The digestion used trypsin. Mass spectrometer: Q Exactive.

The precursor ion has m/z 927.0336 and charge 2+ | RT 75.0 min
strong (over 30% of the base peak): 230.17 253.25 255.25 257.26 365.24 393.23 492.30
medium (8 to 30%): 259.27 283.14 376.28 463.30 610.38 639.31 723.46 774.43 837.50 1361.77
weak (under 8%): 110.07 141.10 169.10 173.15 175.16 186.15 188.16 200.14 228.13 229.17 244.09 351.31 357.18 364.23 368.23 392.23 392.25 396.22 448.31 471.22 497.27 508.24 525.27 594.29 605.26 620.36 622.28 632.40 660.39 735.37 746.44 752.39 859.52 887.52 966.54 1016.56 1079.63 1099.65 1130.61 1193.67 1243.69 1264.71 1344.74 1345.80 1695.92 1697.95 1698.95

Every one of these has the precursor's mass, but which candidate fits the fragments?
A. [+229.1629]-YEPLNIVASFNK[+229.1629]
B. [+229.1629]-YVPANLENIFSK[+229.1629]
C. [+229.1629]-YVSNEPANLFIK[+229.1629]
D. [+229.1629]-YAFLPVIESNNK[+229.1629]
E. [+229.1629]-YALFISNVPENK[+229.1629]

Answer: B
b and y ions with a match: 2 for A, 18 for B, 4 for C, 2 for D and 4 for E.

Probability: 99%
Assigned peaks: int PA-CO (141.10), int PA (169.10), int NL-CO (200.14), int NL (228.13), whole tag (230.17), int EN (244.09), int PAN (283.14), int NLE (357.18), a1 (365.24), y1 (376.28), b1 (393.23), int PANL (396.22), y2 (463.30), int NLEN (471.22), b2 (492.30), int PANLE (525.27), y3 (610.38), a4 (632.40), int PANLEN (639.31), b4 (660.39), y4 (723.46), a5 (746.44), b5 (774.43), y5 (837.50), a6 (859.52), b6 (887.52), y6 (966.54), b7 (1016.56), y7 (1079.63), b8 (1130.61), y8 (1193.67), b9 (1243.69), y9 (1264.71), y10-NH3 (1344.74), y10 (1361.77)